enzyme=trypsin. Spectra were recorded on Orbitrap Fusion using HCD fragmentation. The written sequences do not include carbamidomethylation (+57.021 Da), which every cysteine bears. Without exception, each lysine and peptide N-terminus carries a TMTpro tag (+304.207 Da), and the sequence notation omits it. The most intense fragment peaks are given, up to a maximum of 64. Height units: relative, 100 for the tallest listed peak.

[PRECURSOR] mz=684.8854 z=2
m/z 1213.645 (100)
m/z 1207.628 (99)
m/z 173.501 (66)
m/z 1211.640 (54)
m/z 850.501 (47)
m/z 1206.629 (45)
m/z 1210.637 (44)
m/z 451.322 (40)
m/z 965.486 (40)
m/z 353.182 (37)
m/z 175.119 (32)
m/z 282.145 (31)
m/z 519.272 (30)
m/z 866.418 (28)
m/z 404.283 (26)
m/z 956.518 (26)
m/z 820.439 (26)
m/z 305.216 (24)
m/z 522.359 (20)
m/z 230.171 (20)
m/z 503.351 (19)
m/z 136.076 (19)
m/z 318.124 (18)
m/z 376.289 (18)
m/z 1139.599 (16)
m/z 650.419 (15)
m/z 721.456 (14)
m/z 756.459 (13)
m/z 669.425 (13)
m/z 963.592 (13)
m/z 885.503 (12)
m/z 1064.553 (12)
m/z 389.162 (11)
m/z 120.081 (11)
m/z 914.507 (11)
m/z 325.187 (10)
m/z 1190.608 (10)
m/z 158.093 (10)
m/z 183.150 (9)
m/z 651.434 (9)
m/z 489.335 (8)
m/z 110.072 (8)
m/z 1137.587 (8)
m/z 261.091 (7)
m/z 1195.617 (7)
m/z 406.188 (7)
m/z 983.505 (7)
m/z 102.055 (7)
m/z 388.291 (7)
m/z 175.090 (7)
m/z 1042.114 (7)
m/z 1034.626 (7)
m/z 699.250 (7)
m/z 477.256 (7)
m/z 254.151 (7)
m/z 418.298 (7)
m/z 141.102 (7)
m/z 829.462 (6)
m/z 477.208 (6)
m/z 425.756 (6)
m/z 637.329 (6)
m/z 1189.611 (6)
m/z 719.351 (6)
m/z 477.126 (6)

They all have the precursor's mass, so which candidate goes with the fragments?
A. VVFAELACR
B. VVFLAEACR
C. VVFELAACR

Option A. Series b and y, matched ions: 13 for A, 10 for B and 10 for C.

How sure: confident, 99%
What each peak is:
  175.119 y1 +R
  406.188 y3 +AC
  519.272 y4 +L
  719.351 y6 +AE
  866.418 y7 +F
  965.486 y8 +V
  404.283 b1 +V
  503.351 b2 +V
  650.419 b3 +F
  721.456 b4 +A
  850.501 b5 +E
  963.592 b6 +L
  1034.626 b7 +A
  158.093 y1-NH3
  318.124 y2-NH3
  389.162 y3-NH3
  376.289 a1
  102.055 imm(E)
  120.081 imm(F)
  305.216 cleaved tag